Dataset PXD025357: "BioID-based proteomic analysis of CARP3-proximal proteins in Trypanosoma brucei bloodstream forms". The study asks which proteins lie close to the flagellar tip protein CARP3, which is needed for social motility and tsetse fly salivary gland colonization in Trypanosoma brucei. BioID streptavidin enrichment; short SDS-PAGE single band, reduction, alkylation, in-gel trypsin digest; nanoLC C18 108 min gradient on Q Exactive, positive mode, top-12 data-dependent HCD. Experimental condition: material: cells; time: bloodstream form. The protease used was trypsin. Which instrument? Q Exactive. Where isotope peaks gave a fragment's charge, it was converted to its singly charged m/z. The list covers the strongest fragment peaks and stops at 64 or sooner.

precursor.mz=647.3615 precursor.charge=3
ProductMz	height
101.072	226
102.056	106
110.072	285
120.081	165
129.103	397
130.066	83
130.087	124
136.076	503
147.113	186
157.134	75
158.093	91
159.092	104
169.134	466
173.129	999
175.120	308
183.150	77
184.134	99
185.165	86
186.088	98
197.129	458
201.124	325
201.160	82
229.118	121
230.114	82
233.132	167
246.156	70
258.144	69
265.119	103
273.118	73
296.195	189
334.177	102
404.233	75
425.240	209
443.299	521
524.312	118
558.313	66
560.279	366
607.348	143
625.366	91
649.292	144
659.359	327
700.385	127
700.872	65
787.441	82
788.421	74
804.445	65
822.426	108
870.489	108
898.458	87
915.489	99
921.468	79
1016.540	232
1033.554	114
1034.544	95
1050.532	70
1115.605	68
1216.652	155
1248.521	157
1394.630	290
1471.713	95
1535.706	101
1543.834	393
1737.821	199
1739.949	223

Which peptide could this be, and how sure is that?
#1 TVPVVEVTVTQQTDPAKK: secure, 99%

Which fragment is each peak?
Imm-Q at 101.072 | Imm-E at 102.056 | y1-H2O at 129.103 | y1-NH3 at 130.087 | y1 at 147.113 | a2 at 173.129 | b2 at 201.124 | internal-PVVE at 425.240 | y4 at 443.299 | internal-PVVEV at 524.312 | y10²⁺ at 558.313 | b6-H2O at 607.348 | b6 at 625.366 | y7 at 787.441 | y16²⁺ at 870.489 | y8-NH3 at 898.458 | y8 at 915.489 | y9 at 1016.540 | y10 at 1115.605 | y11 at 1216.652 | y14 at 1543.834 | y16 at 1739.949

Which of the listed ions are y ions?
y1, y4, y7, y8, y9, y10, y11, y14 and y16.

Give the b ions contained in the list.
b2 and b6.